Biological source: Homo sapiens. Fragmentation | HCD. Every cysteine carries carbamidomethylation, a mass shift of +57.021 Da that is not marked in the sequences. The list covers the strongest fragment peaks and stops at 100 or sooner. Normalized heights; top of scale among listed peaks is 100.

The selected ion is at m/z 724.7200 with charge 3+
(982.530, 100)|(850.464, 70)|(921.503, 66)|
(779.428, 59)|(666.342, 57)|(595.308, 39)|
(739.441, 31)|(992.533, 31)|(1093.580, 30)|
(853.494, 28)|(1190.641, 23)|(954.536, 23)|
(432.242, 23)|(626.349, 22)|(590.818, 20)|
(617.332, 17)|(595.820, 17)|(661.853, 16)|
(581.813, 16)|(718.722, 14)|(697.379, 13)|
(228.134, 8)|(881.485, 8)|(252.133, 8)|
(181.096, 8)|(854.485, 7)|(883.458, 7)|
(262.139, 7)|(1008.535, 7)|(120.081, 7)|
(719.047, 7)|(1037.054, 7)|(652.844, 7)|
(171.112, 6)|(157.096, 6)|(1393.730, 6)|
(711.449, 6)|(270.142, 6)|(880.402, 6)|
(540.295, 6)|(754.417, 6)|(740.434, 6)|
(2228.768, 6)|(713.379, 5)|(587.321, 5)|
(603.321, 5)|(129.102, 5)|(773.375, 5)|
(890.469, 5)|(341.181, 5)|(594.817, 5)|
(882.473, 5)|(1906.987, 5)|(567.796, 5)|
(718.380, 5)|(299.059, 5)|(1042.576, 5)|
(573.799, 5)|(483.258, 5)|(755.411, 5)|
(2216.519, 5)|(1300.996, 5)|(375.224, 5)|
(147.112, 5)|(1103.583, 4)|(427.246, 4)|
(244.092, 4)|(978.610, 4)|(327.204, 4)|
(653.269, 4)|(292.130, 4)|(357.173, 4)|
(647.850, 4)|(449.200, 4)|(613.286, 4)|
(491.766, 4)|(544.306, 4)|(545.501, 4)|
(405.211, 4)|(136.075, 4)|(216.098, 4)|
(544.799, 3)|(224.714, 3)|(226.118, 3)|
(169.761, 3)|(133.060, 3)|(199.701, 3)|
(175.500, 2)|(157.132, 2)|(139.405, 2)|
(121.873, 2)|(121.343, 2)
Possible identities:
- [+43.0058]-N[+0.9840]VLRVINEPTAAALAYGLDK 0.90
Modifications: carbamylation on the N-terminus and deamidation on N1
Chemical formula: C96H158N26O31
Calculated mass: 2171.1586 Da
Error: -9.4 ppm
Matched intensity: 78%
Backbone bonds with an ion: 14 of 19
Protein's organism: Homo sapiens
Residues the ladder does not order: N1-I6
Matched peaks:
- 982.530: b8
- 850.464: y8
- 921.503: y9
- 779.428: y7
- 666.342: y6
- 595.308: y5
- 739.441: b6
- 992.533: y10
- 1093.580: y11
- 853.494: b7
- 1190.641: y12
- 954.536: a8
- 432.242: y4
- 590.818: b10 2+
- 617.332: b11-H2O 2+
- 595.820: y12 2+
- 661.853: b12 2+
- 581.813: b10-H2O 2+
- 718.722: precursor-H2O 3+
- 697.379: b13 2+
- 228.134: int IN
- 252.133: int PTA-H2O
- 262.139: y2
- 719.047: precursor-NH3 3+
- 652.844: b12-H2O 2+
- 171.112: int GL
- 1393.730: b13
- 711.449: a6
- 270.142: int PTA
- 540.295: b9 2+
- 129.102: y1-H2O
- 890.469: b17-H2O 2+
- 341.181: int PTAA
- 483.258: b8-NH3 2+
- 375.224: y3
- 147.112: y1
- 427.246: b7 2+
- 244.092: int NE
- 327.204: int VIN
- 292.130: int AYG
- 357.173: int INE
- 449.200: int YGLD
- 491.766: b8 2+
- 405.211: int LAYG
- 136.075: imm(Y)
- 216.098: int NE-CO